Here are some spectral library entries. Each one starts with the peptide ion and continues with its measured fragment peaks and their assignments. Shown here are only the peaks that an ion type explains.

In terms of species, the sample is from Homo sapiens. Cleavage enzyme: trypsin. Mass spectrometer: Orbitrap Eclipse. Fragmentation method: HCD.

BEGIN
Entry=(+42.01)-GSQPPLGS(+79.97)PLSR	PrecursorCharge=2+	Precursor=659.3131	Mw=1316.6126
159.076:3% a2
169.060:16% b2-H2O
175.119:8% y1
183.149:14% int(PL-CO)
187.071:9% b2
195.112:3% int(PP)
198.087:18% int(SQ-H2O)
211.144:6% int(PL)
216.097:14% int(SQ)
262.151:8% y2
297.119:25% b3-H2O
308.196:6% int(PPL)
315.129:4% b3
365.218:3% int(PPLG)
404.737:25% y8-H3PO4++
412.182:3% b4
453.263:35% y9-H3PO4++
453.725:26% y8++
454.276:4% y4-H2O
455.260:3% y4-NH3
472.287:52% y4
502.251:30% y9++
541.308:8% y5-H3PO4
598.330:42% y6-H3PO4
696.306:7% y6
711.413:21% y7-H3PO4
808.465:76% y8-H3PO4
809.389:8% y7
905.517:100% y9-H3PO4
906.441:13% y8
1003.493:8% y9
END
Assignment confidence: 99%

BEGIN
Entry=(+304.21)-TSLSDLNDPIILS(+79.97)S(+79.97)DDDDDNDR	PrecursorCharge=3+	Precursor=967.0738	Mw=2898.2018
175.118:27% y1
183.148:39% int(PI-CO)
201.123:7% int(SL)
211.143:27% int(PI)
230.076:5% int(ND)
290.145:5% y2
324.227:10% int(PII)
326.170:8% int(DPI)
343.160:4% int(DLN)
387.161:6% y3-NH3
404.188:30% y3
406.261:15% b1
475.283:7% b2-H2O
493.293:24% b2
519.214:22% y4
578.383:9% a3
588.367:5% b3-H2O
606.377:26% b3
634.241:21% y5
675.398:5% b4-H2O
693.408:15% b4
721.258:5% y12-H3PO4++
731.257:7% y6-H2O
749.267:25% y6
790.425:6% b5-H2O
808.436:100% b5
864.294:24% y7
921.519:23% b6
979.319:9% y8
1035.561:22% b7
1048.340:11% y9-H3PO4
1132.575:9% b8-H2O
1133.563:13% b8-NH3
1150.587:80% b8
1328.418:6% y11-H3PO4
1360.725:5% b10
END
Assignment confidence: 99%

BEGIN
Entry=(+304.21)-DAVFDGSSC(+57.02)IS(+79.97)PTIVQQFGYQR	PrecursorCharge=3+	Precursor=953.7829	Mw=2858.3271
120.080:25% imm. F
136.075:16% imm. Y
175.118:20% y1
181.096:10% int(PT-H2O)
199.107:6% int(PT)
228.133:8% int(VQ)
257.124:6% int(QQ)
263.102:16% int(FD)
286.150:11% y2-NH3
303.177:12% y2
305.213:7% whole tag
320.123:6% int(FDG)
420.241:35% b1
466.240:8% y3
491.278:52% b2
523.261:35% y4
562.352:16% a3
590.346:100% b3
670.330:34% y5
737.414:31% b4
781.362:9% y6-NH3
798.388:36% y6
852.441:45% b5
909.462:20% b6
926.446:57% y7
968.498:6% a7
978.484:10% b7-H2O
996.494:20% b7
1025.514:92% y8
1055.532:6% a8
1065.516:14% b8-H2O
1083.527:16% b8
1138.598:25% y9
1215.562:13% a9
1225.548:8% b9-H2O
1239.646:22% y10
1243.557:14% b9
1336.698:25% y11
1405.720:12% y12-H3PO4
1425.663:8% b11-H3PO4
1518.806:10% y13-H3PO4
END
Assignment confidence: 99%

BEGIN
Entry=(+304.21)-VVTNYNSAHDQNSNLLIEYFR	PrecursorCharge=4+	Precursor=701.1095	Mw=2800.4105
110.071:20% imm. H
120.081:17% imm. F
136.075:47% imm. Y
158.092:9% y1-NH3
175.119:31% y1
199.180:14% int(LL-CO)
202.082:7% int(NS)
215.138:9% int(IE-CO)
227.175:7% int(LL)
243.133:13% int(IE)
253.093:13% int(HD)
305.160:24% y2-NH3
305.214:18% whole tag
322.187:10% y2
376.287:14% a1
404.282:56% b1
468.223:10% y3-NH3
485.250:39% y3
503.351:41% b2
586.388:9% b3-H2O
604.399:18% b3
614.292:66% y4
703.354:16% b10++
703.856:24% b10++ isotope
718.441:39% b4
727.376:100% y5
767.384:14% b11++
767.885:22% b11++ isotope
816.396:8% y13-NH3++
824.405:9% b12++
824.906:24% y13++
840.459:46% y6
858.915:6% b13-H2O++
881.503:9% b5
916.436:15% b14-NH3++
924.942:16% b14++
925.442:30% b14++ isotope
953.543:9% y7
954.545:10% y7 isotope
995.545:7% b6
1082.577:7% b7
1083.580:7% b7 isotope
1153.614:12% b8
1154.617:14% y9
END
Assignment confidence: 99%

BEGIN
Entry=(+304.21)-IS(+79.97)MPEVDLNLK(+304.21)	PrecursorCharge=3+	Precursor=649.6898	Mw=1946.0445
199.107:8% int(PE-CO)
200.139:5% int(LN-CO)
201.123:13% int(EV-CO)
215.102:3% int(VD)
227.102:22% int(PE)
228.134:4% int(LN)
229.118:4% int(EV)
305.214:7% whole tag
326.170:5% int(PEV)
343.161:2% int(DLN)
390.303:4% a1
418.298:14% b1
441.197:22% int(PEVD)
451.319:62% y1
487.320:24% b2-H3PO4
564.403:29% y2
618.360:100% b3-H3PO4
661.420:14% y3-NH3
678.446:28% y3
688.341:2% a3
716.336:10% b3
774.503:3% y4-NH3
791.530:3% y4
844.454:36% b5-H3PO4
889.530:5% y5-NH3
906.556:4% y5
942.430:11% b5
943.522:5% b6-H3PO4
1041.500:1% b6
1058.548:24% b7-H3PO4
1156.525:9% b7
1285.671:1% b9-H3PO4
END
Assignment confidence: 99%